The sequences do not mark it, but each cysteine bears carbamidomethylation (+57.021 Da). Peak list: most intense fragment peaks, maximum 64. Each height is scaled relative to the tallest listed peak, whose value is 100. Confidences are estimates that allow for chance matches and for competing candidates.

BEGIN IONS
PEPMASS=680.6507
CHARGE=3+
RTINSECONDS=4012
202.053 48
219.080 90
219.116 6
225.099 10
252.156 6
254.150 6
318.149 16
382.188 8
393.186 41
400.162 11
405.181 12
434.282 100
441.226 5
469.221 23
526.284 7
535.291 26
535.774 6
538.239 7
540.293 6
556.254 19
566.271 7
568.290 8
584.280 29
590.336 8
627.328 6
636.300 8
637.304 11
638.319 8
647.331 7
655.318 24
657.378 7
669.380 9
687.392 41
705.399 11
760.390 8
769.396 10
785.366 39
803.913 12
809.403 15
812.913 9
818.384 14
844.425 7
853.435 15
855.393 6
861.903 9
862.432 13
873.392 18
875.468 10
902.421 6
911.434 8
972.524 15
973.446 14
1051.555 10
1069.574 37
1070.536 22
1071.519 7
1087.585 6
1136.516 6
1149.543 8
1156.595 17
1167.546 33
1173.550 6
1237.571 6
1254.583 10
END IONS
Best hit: AM(+15.99)VSPFHSPPSTPSS(+79.97)PGVR(+6.02), 0.95 or AM(+15.99)VSPFHSPPSTPS(+79.97)SPGVR(+6.02), 0.05
Mods: oxidation on M2, phosphorylation on S15 and a heavy SILAC label on R19; Molecular formula: C79[13C]6H133N24O30PS; Calculated mass: 2038.9279 Da; Protein: CapZ-interacting protein (RCSD1, Q6JBY9); Measured neutral mass: 2038.930 Da
Peak identities under the best match: {"y4": 434.282, "y7": 785.366, "y7++": 393.186, "y9": 973.446, "y11": 1167.546, "y11++": 584.280, "y12": 1254.583, "y15++": 818.384, "y16++": 861.903, "y17++": 911.434, "b2": 219.080, "b3": 318.149, "b4": 405.181, "b8": 873.392, "y5-H3PO4++": 252.156, "y6-H3PO4": 590.336, "y7-H3PO4": 687.392, "y9-H3PO4": 875.468, "y10-H3PO4": 972.524, "y11-H3PO4": 1069.574, "y11-H2O": 1149.543, "y11-H3PO4++": 535.291, "y13-H3PO4++": 647.331, "y15-H3PO4++": 769.396, "y16-H3PO4++": 812.913, "b3-CH4SO": 254.150, "b11-H2O": 1136.516, "b12-H2O": 1237.571, "internal-HS": 225.099, "internal-PFH": 382.188, "internal-SPFH": 469.221, "internal-PFHSP": 566.271}

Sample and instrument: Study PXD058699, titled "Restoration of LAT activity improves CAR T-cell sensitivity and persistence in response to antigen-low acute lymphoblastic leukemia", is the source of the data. Sample: Homo sapiens. Digestion: trypsin. Spectra were recorded on Q Exactive HF-X using HCD fragmentation.